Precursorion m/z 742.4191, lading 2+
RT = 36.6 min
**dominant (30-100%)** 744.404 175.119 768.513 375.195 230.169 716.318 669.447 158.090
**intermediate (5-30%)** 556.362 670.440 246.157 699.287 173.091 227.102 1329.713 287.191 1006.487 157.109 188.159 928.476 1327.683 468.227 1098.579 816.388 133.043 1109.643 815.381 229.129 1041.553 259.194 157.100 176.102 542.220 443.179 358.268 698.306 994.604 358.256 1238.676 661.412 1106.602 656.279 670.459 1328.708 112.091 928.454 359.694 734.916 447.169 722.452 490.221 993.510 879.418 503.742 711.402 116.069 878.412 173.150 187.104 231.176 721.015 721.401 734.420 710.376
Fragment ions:
  175.119 y1 +R
  246.157 y2 +A
  375.195 y3 +E
  490.221 y4 +D
  716.318 y6 +PE
  815.381 y7 +V
  928.476 y8 +L
  1041.553 y9 +L
  1098.579 y10 +G
  287.191 b1 +[TMT6plex]-G
  556.362 b4 +VGL
  669.447 b5 +L
  768.513 b6 +V
  994.604 b8 +PE
  1109.643 b9 +D
  1238.676 b10 +E
  157.109 y1-H2O
  158.090 y1-NH3
  229.129 y2-NH3
  698.306 y6-H2O
  699.287 y6-NH3
  259.194 a1
  358.268 a2
  227.102 PE internal
  230.169 tag ion
Peptide candidates:
1) [TMT6plex]-GVGLLVPEDEAR (0.99)
Elemental formula: C62[13C]4H111N16[15N]O21; Monoisotopic mass: 1482.8245 Da; Bonds covered: 10 of 11

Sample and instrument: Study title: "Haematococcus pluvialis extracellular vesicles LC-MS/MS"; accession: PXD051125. Recorded for this sample: organism: Haematococcus pluvialis; material: extracellular vesicles from culture medium; treatment: high light (350 µmol/m2/s) and sodium acetate (45 mM) stress; extract: exosome protein extraction kit, tryptic peptides; method: TMT labelling, HPLC fractionation, LC-MS/MS. Peptides were produced with trypsin as the protease.